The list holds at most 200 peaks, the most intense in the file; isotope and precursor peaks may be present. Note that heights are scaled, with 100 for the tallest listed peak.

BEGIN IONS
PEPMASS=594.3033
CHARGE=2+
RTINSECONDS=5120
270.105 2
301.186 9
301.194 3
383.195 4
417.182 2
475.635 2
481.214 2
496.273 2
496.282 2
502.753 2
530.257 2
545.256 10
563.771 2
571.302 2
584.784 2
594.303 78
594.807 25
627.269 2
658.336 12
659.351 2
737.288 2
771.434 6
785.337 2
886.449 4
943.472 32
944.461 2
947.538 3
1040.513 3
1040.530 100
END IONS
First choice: FPGDLIEDGPK, probability 0.99
Modifications: none
Calculated mass: 1186.5870 Da
Precursor mass error: +4.2 ppm
Backbone bonds with an ion: 7 of 10
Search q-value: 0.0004
Source protein: Virion protein (A0A6M4B7P5)
Location: 14-24
Observed mass: 1186.592 Da
Order not fixed by the main ion series: E7-D8, G9-K11
Fragment matches:
* 301.186 = y3
* 383.195 = int. PGDL
* 417.182 = b4
* 496.273 = int. PGDLI
* 530.257 = b5
* 545.256 = y5
* 594.303 = p++
* 594.807 = p++ iso1
* 658.336 = y6
* 771.434 = y7
* 886.449 = y8
* 943.472 = y9
* 1040.530 = y10

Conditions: Peptides were produced with trypsin as the protease. For these measurements the instrument was timsTOF HT.